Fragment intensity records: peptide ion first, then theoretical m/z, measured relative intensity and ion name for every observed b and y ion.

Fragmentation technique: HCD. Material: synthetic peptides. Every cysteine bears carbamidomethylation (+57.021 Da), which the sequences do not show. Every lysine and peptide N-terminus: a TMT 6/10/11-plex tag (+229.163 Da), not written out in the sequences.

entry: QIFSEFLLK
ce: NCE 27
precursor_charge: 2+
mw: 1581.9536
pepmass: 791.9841
peakList:
  358.229: 100  # b1
  376.276: 97  # y1
  471.313: 90  # b2
  489.360: 49  # y2
  602.444: 26  # y3
  618.381: 47  # b3
  705.413: 17  # b4
  749.512: 40  # y4
  834.456: 38  # b5
  878.555: 15  # y5
  965.587: 33  # y6
  981.524: 19  # b6
  1094.608: 26  # b7
  1112.655: 45  # y7
  1207.692: 27  # b8
  1225.739: 36  # y8

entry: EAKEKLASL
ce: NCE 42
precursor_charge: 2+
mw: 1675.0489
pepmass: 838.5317
peakList:
  219.134: 5  # y2
  359.213: 75  # b1
  430.250: 36  # b2
  458.779: 13  # b4 2+
  623.910: 26  # y7 2+
  637.408: 100  # b5 2+
  659.429: 22  # y8 2+
  693.950: 63  # b6 2+
  729.468: 40  # b7 2+
  760.513: 44  # y5
  772.984: 18  # b8 2+
  787.508: 49  # b3
  889.556: 26  # y6
  916.550: 56  # b4
  1246.813: 4  # y7
  1273.808: 8  # b5
  1317.851: 10  # y8

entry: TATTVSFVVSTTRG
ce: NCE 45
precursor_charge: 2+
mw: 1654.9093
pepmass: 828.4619
peakList:
  232.140: 21  # y2
  331.218: 97  # b1
  333.188: 25  # y3
  402.255: 56  # b2
  434.236: 26  # y4
  503.303: 79  # b3
  521.268: 10  # y5
  604.350: 88  # b4
  620.336: 11  # y6
  703.419: 44  # b5
  719.405: 8  # y7
  790.451: 100  # b6
  937.519: 22  # b7
  953.505: 16  # y9
  1153.621: 12  # y11

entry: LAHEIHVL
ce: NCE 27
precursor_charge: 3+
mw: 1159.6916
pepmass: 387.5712
peakList:
  132.102: 15  # y1
  231.170: 13  # y2
  276.179: 14  # b3 2+
  340.700: 40  # b4 2+
  343.254: 9  # b1
  368.229: 7  # y3
  397.242: 23  # b5 2+
  414.291: 36  # b2
  465.772: 100  # b6 2+
  481.313: 3  # y4
  515.306: 5  # b7 2+
  551.350: 8  # b3
  610.356: 4  # y5
  680.393: 25  # b4
  793.477: 54  # b5